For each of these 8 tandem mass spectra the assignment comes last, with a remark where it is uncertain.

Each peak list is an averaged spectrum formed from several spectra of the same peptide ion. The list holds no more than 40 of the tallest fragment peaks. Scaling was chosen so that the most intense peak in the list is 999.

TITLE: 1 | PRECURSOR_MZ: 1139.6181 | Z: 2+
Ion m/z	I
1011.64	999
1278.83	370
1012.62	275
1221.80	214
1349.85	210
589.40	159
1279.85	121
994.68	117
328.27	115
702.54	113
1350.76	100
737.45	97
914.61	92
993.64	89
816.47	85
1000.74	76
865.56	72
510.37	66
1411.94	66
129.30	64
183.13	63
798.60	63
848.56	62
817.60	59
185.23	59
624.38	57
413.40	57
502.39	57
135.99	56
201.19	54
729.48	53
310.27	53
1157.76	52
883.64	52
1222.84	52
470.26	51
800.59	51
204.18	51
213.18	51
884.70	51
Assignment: IVDLSSNSLAGPLPPDISNLQK [secure]
Residues whose order the peaks leave open: I1-V2, L4-N7, P12-L13, N19-K22
Fragment matches: 129.30 [y1-H2O]; 185.23 [a2]; 213.18 [b2]; 310.27 [b3-H2O]; 328.27 [b3]; 413.40 [a4]; 502.39 [y4]; 510.37 [b5-H2O]; 589.40 [y5]; 702.54 [y6]; 729.48 [b7]; 798.60 [b8-H2O]; 800.59 [y7-NH3]; 816.47 [b8]; 817.60 [y7]; 914.61 [y8]; 993.64 [y9-H2O]; 994.68 [y9-NH3]; 1000.74 [b10]; 1011.64 [y9]; 1012.62 [y9 13C]; 1221.80 [y11]; 1222.84 [y11 13C]; 1278.83 [y12]; 1279.85 [y12 13C]; 1349.85 [y13]; 1350.76 [y13 13C]

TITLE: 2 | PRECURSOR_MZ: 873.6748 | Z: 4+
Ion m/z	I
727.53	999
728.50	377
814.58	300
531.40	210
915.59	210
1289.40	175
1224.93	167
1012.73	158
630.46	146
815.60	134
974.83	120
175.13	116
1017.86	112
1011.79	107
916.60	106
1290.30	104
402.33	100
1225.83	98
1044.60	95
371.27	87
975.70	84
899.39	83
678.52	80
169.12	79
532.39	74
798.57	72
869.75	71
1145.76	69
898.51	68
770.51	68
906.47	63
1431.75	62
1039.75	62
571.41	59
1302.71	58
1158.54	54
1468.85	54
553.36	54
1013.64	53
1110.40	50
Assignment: GLAEAEAGVGGKEEGIVLGGHEEEEETSPVEQVR [secure]
Residues whose order the peaks leave open: L2-E4, A7-V9, G10-G15, V17-L18, G20-E23, Q32-V33
Fragment matches: 175.13 [y1]; 371.27 [b4]; 402.33 [y3]; 531.40 [y4]; 532.39 [y4 13C]; 553.36 [b6-H2O]; 571.41 [b6]; 630.46 [y5]; 678.52 [b15^2]; 727.53 [y6]; 728.50 [y6 13C]; 770.51 [a9]; 798.57 [b9]; 814.58 [y7]; 815.60 [y7 13C]; 869.75 [b19^2]; 906.47 [y16^2]; 915.59 [y8]; 916.60 [y8 13C]; 974.83 [y28^3]; 1012.73 [y18^2]; 1017.86 [y29^3]; 1044.60 [y9]; 1145.76 [y33^3]; 1224.93 [b25^2]; 1289.40 [b26^2]; 1302.71 [y11]; 1468.85 [b16]

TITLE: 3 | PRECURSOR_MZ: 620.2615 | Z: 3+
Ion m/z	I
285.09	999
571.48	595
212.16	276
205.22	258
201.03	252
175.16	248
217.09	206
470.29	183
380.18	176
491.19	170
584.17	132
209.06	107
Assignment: HFGAEYTDM[+15.9949]HADYTGK [uncertain]
Fragment matches: 285.09 [b2]; 571.48 [b15^3]

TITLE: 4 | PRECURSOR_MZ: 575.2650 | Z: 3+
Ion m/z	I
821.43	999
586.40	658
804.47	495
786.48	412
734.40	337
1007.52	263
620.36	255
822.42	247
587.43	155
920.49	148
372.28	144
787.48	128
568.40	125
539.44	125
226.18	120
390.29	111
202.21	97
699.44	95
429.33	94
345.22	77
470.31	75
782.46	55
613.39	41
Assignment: KTGAEVMSVSNDDENK [probable]
Residues whose order the peaks leave open: K1-V6, E14-K16
Fragment matches: 202.21 [a2]; 372.28 [y3-H2O]; 390.29 [y3]; 470.31 [b5-NH3]; 568.40 [b6-H2O]; 586.40 [b6]; 587.43 [b6 13C]; 620.36 [y5]; 699.44 [b7-H2O]; 734.40 [y6]; 786.48 [b8-H2O]; 787.48 [b8-H2O 13C]; 804.47 [b8]; 821.43 [y7]; 822.42 [y7 13C]; 920.49 [y8]; 1007.52 [y9]

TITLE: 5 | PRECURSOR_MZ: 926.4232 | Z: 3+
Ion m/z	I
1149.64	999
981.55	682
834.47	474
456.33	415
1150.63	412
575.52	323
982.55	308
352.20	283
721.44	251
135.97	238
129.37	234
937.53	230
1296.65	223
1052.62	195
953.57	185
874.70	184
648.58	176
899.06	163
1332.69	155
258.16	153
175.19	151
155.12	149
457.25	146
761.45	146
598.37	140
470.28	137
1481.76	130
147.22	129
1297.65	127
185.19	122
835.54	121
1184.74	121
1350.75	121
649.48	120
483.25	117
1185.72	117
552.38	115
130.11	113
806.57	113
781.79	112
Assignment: HEGSYFIFPGGGTMFPDGAEQYIEK [probable]
Residues whose order the peaks leave open: H1-F6, P9-T13, G18-Q21, Y22-E24
Fragment matches: 147.22 [y1]; 258.16 [y2-H2O]; 552.38 [y4]; 575.52 [y10^2]; 721.44 [b6]; 834.47 [b7]; 835.54 [b7 13C]; 899.06 [y17^2]; 937.53 [y8]; 953.57 [a8]; 981.55 [b8]; 982.55 [b8 13C]; 1052.62 [y9]; 1149.64 [y10]; 1150.63 [y10 13C]; 1296.65 [y11]; 1297.65 [y11 13C]; 1332.69 [b13-H2O]; 1350.75 [b13]; 1481.76 [b14]

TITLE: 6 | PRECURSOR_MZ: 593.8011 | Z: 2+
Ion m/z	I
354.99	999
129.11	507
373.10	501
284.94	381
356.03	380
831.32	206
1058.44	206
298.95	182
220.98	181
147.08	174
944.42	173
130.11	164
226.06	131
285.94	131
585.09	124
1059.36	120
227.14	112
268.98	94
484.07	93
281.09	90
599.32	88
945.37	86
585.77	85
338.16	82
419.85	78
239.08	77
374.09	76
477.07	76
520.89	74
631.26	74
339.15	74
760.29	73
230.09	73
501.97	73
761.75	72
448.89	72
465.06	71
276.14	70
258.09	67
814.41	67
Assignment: KNLAEEEPEK [secure]
Residues whose order the peaks leave open: none
Fragment matches: 129.11 [y1-H2O]; 147.08 [y1]; 226.06 [b2-NH3]; 258.09 [y2-H2O]; 276.14 [y2]; 338.16 [b3-H2O]; 373.10 [y3]; 374.09 [y3 13C]; 585.09 [precursor-H2O^2]; 585.77 [precursor-NH3^2]; 631.26 [y5]; 760.29 [y6]; 814.41 [b7]; 831.32 [y7]; 944.42 [y8]; 945.37 [y8 13C]; 1058.44 [y9]; 1059.36 [y9 13C]

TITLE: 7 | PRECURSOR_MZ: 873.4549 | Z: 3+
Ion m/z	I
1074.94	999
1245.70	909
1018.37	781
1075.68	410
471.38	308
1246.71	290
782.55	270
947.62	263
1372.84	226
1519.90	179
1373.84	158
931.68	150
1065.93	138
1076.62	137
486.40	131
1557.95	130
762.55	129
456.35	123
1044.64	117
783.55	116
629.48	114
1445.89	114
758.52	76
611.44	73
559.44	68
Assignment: GADQVLSSLLDFKPAEWGLPAFKE [probable]
Residues whose order the peaks leave open: G1-A2, D3-V5, L9-D11, K13-A15, W17-E24
Fragment matches: 471.38 [b5]; 758.52 [b8]; 947.62 [y8]; 1018.37 [y18^2]; 1065.93 [y19-H2O^2]; 1074.94 [y19^2]; 1076.62 [y9]; 1245.70 [y22^2]; 1372.84 [y12]; 1373.84 [y12 13C]; 1519.90 [y13]

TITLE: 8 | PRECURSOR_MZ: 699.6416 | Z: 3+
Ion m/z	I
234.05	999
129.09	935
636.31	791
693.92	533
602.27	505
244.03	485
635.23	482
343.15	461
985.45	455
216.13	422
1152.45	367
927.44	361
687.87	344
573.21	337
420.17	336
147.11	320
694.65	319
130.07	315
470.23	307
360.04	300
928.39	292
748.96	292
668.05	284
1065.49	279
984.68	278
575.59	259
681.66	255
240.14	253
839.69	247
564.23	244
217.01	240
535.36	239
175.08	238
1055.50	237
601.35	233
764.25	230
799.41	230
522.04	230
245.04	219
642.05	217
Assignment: KDN[+0.9840]EITNESGDEKTDGESK [probable]; else KDNEITN[+0.9840]ESGDEKTDGESK [outside chance]
Residues whose order the peaks leave open: N3-I5, T6-E8, G10-E12, G16-E17
Fragment matches under the best match: 129.09 [y1-H2O]; 147.11 [y1]; 216.13 [a2]; 234.05 [y2]; 244.03 [b2]; 420.17 [y4]; 535.36 [y5]; 601.35 [b5]; 636.31 [y6]; 693.92 [precursor-H2O^3]; 748.96 [y14^2]; 764.25 [y7]; 799.41 [b7-NH3]; 839.69 [b15^2]; 927.44 [y17^2]; 984.68 [y18^2]; 1065.49 [y10]; 1152.45 [y11]

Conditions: The origin of the sample is Zea mays. Fragment ions were generated by HCD. Fragments were measured at unit resolution, so match them within 0.5 m/z.